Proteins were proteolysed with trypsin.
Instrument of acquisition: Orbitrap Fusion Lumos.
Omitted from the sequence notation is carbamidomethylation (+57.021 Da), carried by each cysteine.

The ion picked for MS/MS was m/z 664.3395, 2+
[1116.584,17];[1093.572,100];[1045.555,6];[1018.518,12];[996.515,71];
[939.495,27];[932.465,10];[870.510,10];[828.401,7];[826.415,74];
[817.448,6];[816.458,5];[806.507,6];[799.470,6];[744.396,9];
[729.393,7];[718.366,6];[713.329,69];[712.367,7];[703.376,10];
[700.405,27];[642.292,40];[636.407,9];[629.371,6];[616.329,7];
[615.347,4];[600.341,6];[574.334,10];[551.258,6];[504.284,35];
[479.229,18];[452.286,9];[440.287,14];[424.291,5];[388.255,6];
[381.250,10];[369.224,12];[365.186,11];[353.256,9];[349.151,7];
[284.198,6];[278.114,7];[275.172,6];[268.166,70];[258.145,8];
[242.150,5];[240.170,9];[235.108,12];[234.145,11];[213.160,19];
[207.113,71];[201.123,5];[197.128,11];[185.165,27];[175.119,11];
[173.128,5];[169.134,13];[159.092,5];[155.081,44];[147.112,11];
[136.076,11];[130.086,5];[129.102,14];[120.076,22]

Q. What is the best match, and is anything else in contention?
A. SFPGLLAYNMSK
ID confidence: 99%

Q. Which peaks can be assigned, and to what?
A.
- y10, 1093.572
- y7, 826.415
- y9, 996.515
- a2, 207.113
- int. PGL, 268.166
- y6, 713.329
- int. PG, 155.081
- y5, 642.292
- y8, 939.495
- y4, 479.229
- y1-H2O, 129.102
- b2, 235.108
- y2, 234.145
- y3, 365.186
- y1, 147.112
- immonium Y, 136.076
- int. PGLL, 381.250
- int. PGLLA, 452.286
- int. AYN, 349.151
- int. YN, 278.114
- int. GLL, 284.198
- y1-NH3, 130.086
- b6, 615.347
Likely also present: FDPVAVPVPM[+15.9949]IK [z=2] - y4 504.284, y6 700.405, y7 799.470, y8 870.510